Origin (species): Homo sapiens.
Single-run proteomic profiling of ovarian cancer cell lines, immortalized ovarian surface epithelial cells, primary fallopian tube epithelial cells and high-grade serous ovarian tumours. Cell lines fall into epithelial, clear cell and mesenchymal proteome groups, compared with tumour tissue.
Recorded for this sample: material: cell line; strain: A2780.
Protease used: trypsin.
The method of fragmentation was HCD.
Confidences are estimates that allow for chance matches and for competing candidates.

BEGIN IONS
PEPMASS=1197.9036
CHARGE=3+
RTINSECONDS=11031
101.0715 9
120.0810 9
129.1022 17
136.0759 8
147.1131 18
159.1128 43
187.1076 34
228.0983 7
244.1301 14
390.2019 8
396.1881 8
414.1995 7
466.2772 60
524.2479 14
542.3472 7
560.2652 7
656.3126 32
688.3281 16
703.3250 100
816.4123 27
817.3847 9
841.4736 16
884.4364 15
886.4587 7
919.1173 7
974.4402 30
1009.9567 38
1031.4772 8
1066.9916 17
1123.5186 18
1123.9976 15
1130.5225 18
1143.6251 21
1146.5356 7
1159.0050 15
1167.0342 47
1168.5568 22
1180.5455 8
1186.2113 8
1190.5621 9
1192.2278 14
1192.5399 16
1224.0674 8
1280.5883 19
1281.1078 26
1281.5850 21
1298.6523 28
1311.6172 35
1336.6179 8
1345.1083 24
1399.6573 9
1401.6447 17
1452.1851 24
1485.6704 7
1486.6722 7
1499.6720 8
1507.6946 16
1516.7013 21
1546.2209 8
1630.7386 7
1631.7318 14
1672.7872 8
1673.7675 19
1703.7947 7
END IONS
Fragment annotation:
101.0715	imm. Q
120.0810	imm. F
129.1022	y1-H2O
147.1131	y1
159.1128	a2
187.1076	b2
244.1301	b3
390.2019	y3
414.1995	b5-H2O
560.2652	b6
656.3126	y12^2
688.3281	b7
703.3250	y6
816.4123	y7
884.4364	b9-H2O
974.4402	y19^2
1009.9567	y20^2
1123.5186	y22^2
1167.0342	y23^2
1168.5568	y34^3
1280.5883	y25^2
1311.6172	y12
1336.6179	y26-NH3^2
1345.1083	y26^2
1401.6447	y27^2
1452.1851	y28^2
1485.6704	y14
1486.6722	y14 iso1
1507.6946	y29-NH3^2
1630.7386	y31^2
ID: SVGSTQQTLENISNIAGNGSFSSPSSSHLPSENEK isolated at M+1 (prob. 0.90)
Chemical formula: C148H236N44O60; Calculated monoisotopic mass: 3589.6768 Da; Explained intensity: 59%; Backbone bonds with an ion: 19 of 34; Protein's organism: Homo sapiens; Measured neutral mass: 3590.689 Da (M+1 peak)